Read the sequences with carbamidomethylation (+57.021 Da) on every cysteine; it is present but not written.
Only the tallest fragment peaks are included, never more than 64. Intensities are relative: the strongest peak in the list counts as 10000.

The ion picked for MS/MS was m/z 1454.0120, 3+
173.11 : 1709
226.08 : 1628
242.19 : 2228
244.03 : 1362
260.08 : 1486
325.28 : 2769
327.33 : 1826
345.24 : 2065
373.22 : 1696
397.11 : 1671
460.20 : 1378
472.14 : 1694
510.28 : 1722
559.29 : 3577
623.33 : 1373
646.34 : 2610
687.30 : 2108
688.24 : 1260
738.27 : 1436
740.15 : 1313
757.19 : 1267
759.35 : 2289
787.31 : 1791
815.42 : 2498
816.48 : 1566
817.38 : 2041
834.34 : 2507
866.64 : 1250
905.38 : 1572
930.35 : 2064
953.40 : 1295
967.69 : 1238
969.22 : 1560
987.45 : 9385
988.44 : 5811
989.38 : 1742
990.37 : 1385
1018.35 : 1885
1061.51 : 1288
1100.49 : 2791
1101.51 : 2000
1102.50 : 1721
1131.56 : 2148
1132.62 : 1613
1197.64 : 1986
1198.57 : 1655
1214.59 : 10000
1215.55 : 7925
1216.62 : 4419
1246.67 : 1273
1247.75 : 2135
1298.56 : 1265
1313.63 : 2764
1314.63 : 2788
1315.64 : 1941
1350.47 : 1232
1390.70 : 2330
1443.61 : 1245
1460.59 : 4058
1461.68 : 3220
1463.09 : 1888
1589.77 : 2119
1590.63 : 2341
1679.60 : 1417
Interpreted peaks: {"173.11": "b2", "260.08": "b3", "325.28": "y3", "373.22": "b4", "472.14": "y4", "510.28": "b10^2", "559.29": "y5", "687.30": "y6", "738.27": "b14^2", "815.42": "y7", "816.48": "y7+i", "817.38": "b8-17", "834.34": "b8", "905.38": "b9", "930.35": "y8", "987.45": "y9", "988.44": "y9+i", "1100.49": "y10", "1101.51": "y10+i", "1131.56": "b11", "1132.62": "b11+i", "1214.59": "y11", "1215.55": "y11+i", "1246.67": "b12", "1313.63": "y12", "1314.63": "y12+i", "1460.59": "y13", "1461.68": "y13+i", "1589.77": "y14", "1590.63": "b15"}
Top candidate: TASIK(+8.01)PEVALLDTQDMENMSDDDGWEFVNLGDQQSFGIK(+8.01)
Chance of being right: 0.99
Could also be: -
Formula: C175[13C]12H287N43[15N]4O68S2; Calculated mass: 4359.0170 Da; Precursor error: -0.6 ppm; Explained intensity: 61%; Cleavages seen: 22 of 38; Protein match: Importin-5 (IPO5, O00410); Organism: Homo sapiens; Neutral mass: 4359.014 Da; Order not fixed by the main ion series: T1-A2, K5-V8, T13-Q14, M16-W25, G37-K39

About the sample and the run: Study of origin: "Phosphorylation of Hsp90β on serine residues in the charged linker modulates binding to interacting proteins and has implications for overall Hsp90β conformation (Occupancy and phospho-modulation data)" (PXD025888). Derived from Homo sapiens. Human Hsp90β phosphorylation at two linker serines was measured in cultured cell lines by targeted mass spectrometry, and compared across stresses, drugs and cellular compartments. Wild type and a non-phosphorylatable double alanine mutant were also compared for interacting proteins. Instrument used: Orbitrap Fusion. Fragments were measured at unit resolution, so match them within 0.5 m/z.